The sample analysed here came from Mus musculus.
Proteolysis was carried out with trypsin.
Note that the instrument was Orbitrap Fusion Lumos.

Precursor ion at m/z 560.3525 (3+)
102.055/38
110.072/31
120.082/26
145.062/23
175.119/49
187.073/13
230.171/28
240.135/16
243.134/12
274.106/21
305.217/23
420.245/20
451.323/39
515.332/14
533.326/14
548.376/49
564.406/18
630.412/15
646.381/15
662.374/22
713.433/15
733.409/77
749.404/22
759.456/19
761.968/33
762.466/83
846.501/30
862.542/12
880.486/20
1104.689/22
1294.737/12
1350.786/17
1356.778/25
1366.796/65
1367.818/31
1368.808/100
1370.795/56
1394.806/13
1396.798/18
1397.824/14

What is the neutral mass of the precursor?
The value is 1678.036 Da, the product of (m/z − 1.00728) and 3.

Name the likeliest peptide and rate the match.
1) [+304.2071]-DLESIIRPK[+304.2071] (almost certain, 99%)

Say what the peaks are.
y1 451.323; y2 548.376; y8++ 630.412; b1 420.245; b2 533.326; b3 662.374; b4 749.404; Imm-E 102.055; tag ion 305.217